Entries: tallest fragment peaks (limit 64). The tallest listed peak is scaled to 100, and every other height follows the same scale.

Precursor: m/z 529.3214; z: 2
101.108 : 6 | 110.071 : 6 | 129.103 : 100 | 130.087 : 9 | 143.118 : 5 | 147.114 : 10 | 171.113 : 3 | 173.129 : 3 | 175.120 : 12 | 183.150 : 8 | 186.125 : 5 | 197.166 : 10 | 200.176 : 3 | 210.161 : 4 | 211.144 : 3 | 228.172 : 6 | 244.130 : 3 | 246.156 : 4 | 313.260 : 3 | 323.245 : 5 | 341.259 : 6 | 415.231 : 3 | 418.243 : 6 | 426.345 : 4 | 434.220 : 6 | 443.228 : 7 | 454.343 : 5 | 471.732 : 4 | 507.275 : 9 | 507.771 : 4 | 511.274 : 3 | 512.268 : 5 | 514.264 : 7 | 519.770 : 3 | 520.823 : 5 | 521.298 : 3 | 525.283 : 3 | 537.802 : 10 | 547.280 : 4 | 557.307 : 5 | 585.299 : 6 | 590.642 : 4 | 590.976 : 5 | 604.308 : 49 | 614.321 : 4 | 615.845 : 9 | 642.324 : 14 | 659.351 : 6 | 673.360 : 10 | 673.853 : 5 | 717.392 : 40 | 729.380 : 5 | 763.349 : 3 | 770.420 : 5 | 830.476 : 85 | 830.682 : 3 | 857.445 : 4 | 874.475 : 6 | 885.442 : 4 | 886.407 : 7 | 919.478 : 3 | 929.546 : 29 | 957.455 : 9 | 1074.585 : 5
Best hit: KVLLGETAAR, probability 0.90
Modified residues: none; Elemental formula: C46H84N14O14; Mass error: -0.8 ppm; Cleavages seen: 7 of 9; Protein match: Large ribosomal subunit protein uL6 (rplF, A0A4P6HSQ8); Measured neutral mass: 1056.628 Da; Specificity: one end was not made by the enzyme; Order not shown by the fragments: G5-E6, T7-A8
Assigned peaks: {"175.120": "y1", "246.156": "y2", "418.243": "y4", "604.308": "y6", "717.392": "y7", "830.476": "y8", "929.546": "y9", "228.172": "b2", "341.259": "b3", "454.343": "b4", "210.161": "b2-18", "211.144": "b2-17", "323.245": "b3-18", "101.108": "a1", "200.176": "a2", "313.260": "a3", "426.345": "a4", "143.118": "int(LG-28)", "171.113": "int(LG)", "244.130": "int(TAA)"}

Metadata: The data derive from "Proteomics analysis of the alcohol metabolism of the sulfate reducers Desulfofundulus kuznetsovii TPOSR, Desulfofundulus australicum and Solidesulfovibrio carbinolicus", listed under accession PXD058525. Peptides were generated by digestion with trypsin. These are HCD spectra acquired on Orbitrap Exploris 480.